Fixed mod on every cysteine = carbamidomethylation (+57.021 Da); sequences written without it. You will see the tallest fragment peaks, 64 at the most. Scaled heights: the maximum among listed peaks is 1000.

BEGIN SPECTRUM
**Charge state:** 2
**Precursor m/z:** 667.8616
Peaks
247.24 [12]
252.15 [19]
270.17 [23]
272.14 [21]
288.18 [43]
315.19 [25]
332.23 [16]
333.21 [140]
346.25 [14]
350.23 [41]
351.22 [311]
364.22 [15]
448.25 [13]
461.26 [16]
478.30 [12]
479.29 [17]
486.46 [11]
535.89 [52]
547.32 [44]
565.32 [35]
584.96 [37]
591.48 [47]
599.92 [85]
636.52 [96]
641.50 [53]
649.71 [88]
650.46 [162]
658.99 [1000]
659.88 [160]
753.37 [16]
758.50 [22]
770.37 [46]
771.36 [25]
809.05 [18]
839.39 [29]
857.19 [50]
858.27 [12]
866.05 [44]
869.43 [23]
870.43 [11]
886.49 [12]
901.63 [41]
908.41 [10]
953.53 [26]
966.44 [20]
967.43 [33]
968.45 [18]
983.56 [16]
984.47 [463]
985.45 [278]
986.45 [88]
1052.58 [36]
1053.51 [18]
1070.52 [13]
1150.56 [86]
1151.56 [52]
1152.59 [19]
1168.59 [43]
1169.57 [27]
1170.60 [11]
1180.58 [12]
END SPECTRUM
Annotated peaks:
  351.22 y2
  565.32 y4
  535.89 y8^2
  599.92 y9^2
  770.37 b6
  869.43 b7
  984.47 b8
  1150.56 b9
  333.21 y2-H2O
  547.32 y4-H2O
  839.39 y6-H2O
  953.53 y7-H2O
  1052.58 y8-H2O
  967.43 b8-NH3
  658.99 precursor-H2O^2
  771.36 b6+i
  870.43 b7+i
  968.45 b8-NH3+i
  985.45 b8+i
  1151.56 b9+i
Interpretation: K[Label:13C(6)15N(2)]QVNYEVDR[Label:13C(6)15N(4)]R[Label:13C(6)15N(4)] - 99%
Modifications: a heavy SILAC label on K1, a heavy SILAC label on R9 and a heavy SILAC label on R10
Molecular formula: C37[13C]18H91N9[15N]10O18
Cleavages seen: 6 of 9
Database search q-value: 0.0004
Protein: Acetyl-CoA carboxylase 1 (ACACA, Q13085)
Position in protein: 1338-1347
Taxon: Homo sapiens
Order not shown by the fragments: V3-E6

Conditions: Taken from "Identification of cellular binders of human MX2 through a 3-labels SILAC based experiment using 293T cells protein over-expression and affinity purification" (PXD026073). The sample analysed here came from Homo sapiens. The study searches for cellular proteins that bind the interferon-induced antiviral protein MX2 in human 293T cells. Tagged MX2, MX1, the MX2 R11-13A mutant, GFP or GFP fused to the MX2 amino-terminal domain, or empty vector were over-expressed in cells labelled by 3-plex SILAC, affinity purified, pooled and compared by binding protein ratios. Recorded for this sample: strain: 293T; material: cell lysate; extract: streptavidin affinity purification. The proteins underwent trypsin digestion. These spectra were measured on LTQ Orbitrap Velos. The fragment scans are low resolution (about ±0.5 m/z).